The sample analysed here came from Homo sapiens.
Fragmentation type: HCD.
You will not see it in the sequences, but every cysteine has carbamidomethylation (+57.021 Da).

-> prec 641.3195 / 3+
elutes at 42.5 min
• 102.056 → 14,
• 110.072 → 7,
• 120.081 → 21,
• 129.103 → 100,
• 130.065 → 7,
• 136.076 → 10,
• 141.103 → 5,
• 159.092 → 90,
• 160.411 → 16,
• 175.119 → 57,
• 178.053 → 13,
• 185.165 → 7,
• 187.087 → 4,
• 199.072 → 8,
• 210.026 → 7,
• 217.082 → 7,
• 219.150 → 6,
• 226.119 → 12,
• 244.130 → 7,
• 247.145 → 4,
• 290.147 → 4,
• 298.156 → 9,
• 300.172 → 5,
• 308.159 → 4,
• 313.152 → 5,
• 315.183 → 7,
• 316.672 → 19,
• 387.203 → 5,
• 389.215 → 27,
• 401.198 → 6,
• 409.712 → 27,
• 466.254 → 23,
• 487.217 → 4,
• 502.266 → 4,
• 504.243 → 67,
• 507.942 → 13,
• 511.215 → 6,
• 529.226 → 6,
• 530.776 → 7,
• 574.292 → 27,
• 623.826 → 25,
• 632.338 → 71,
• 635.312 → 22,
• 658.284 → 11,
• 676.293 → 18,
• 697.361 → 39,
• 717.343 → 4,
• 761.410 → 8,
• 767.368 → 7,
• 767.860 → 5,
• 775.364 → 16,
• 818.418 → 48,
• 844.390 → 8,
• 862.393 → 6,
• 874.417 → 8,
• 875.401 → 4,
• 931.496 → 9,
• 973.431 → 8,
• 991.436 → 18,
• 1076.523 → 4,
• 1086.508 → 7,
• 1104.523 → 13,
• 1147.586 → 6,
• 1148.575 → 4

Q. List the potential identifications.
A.
* [-17.0265]-QSSDKFVSELWKDVDR: firm

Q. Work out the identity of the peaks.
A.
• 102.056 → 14 [imm(E)],
• 110.072 → 7 [unknown],
• 120.081 → 21 [imm(F)],
• 129.103 → 100 [unknown],
• 130.065 → 7 [unknown],
• 136.076 → 10 [unknown],
• 141.103 → 5 [unknown],
• 159.092 → 90 [imm(W)],
• 160.411 → 16 [unknown],
• 175.119 → 57 [y1],
• 178.053 → 13 [unknown],
• 185.165 → 7 [unknown],
• 187.087 → 4 [unknown],
• 199.072 → 8 [b2],
• 210.026 → 7 [unknown],
• 217.082 → 7 [internal SE],
• 219.150 → 6 [internal FV-28],
• 226.119 → 12 [unknown],
• 244.130 → 7 [internal DK],
• 247.145 → 4 [internal FV],
• 290.147 → 4 [y2],
• 298.156 → 9 [unknown],
• 300.172 → 5 [internal LW],
• 308.159 → 4 [y5-17^2],
• 313.152 → 5 [unknown],
• 315.183 → 7 [internal WK],
• 316.672 → 19 [y5^2],
• 387.203 → 5 [unknown],
• 389.215 → 27 [y3],
• 401.198 → 6 [y6-17^2],
• 409.712 → 27 [y6^2],
• 466.254 → 23 [y7^2],
• 487.217 → 4 [y4-17],
• 502.266 → 4 [unknown],
• 504.243 → 67 [y4],
• 507.942 → 13 [unknown],
• 511.215 → 6 [b5-18],
• 529.226 → 6 [b5],
• 530.776 → 7 [y8^2],
• 574.292 → 27 [y9^2],
• 623.826 → 25 [y10^2],
• 632.338 → 71 [y5],
• 635.312 → 22 [p-18^3],
• 658.284 → 11 [b6-18],
• 676.293 → 18 [b6],
• 697.361 → 39 [y11^2],
• 717.343 → 4 [unknown],
• 761.410 → 8 [y12^2],
• 767.368 → 7 [b13^2],
• 767.860 → 5 [unknown],
• 775.364 → 16 [b7],
• 818.418 → 48 [y6],
• 844.390 → 8 [b8-18],
• 862.393 → 6 [b8],
• 874.417 → 8 [b15^2],
• 875.401 → 4 [unknown],
• 931.496 → 9 [y7],
• 973.431 → 8 [b9-18],
• 991.436 → 18 [b9],
• 1076.523 → 4 [a10],
• 1086.508 → 7 [b10-18],
• 1104.523 → 13 [b10],
• 1147.586 → 6 [y9],
• 1148.575 → 4 [unknown]

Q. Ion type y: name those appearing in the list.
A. y1, y2, y3, y4, y5, y6, y7, y8, y9, y10, y11 and y12.

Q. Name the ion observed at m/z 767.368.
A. Ion b13^2 is the peak at m/z 767.368: the first 13 residues (QSSDKFVSELWKD), charge 2+.

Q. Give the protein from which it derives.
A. Myosin-9 (MYH9, P35579), residues 602 to 617.

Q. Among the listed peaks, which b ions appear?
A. b2, b5, b6, b7, b8, b9, b10, b13 and b15.